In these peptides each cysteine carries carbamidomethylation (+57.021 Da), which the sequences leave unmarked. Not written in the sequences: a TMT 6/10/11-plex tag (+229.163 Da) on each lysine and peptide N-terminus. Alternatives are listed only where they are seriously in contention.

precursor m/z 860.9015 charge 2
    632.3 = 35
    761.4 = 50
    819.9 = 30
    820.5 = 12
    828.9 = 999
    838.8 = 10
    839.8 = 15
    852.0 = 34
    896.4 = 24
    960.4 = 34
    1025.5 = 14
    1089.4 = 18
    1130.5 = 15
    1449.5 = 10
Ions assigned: 960.4 [y8] | 632.3 [b3] | 761.4 [b4] | 1449.5 [b10] | 852.0 [precursor-H2O^2]
What it could be:
1) SWEEPNWM[+15.9949]GSPR - 0.90
Mods: oxidation on M8 | Molecular formula: C73[13C]4H110N19[15N]O23S | Theoretical neutral mass: 1719.7878 Da | Bond coverage: 3 of 11 | Source protein: Mitochondrial dynamics protein MIEF1 (MIEF1, Q9NQG6) | Location: 70-81 | Organism: Homo sapiens | Neutral mass: 1719.788 Da | Residues whose order the peaks leave open: S1-E3, P5-S10, P11-R12

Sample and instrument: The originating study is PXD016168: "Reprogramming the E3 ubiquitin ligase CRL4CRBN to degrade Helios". organism=Homo sapiens. Sample details: run type: fraction series; strain: Jurkat; material: cells; health: T-cell acute lymphoblastic leukemia cell line; time: 4 hours; tmt channels: vehicle (DMSO) x3, ALV1 1 µM, ALV2 1 µM; fraction: 6. Peptides were produced with trypsin as the protease. Acquisition: CID on Orbitrap Fusion Lumos. Fragment m/z values are accurate only to about 0.5.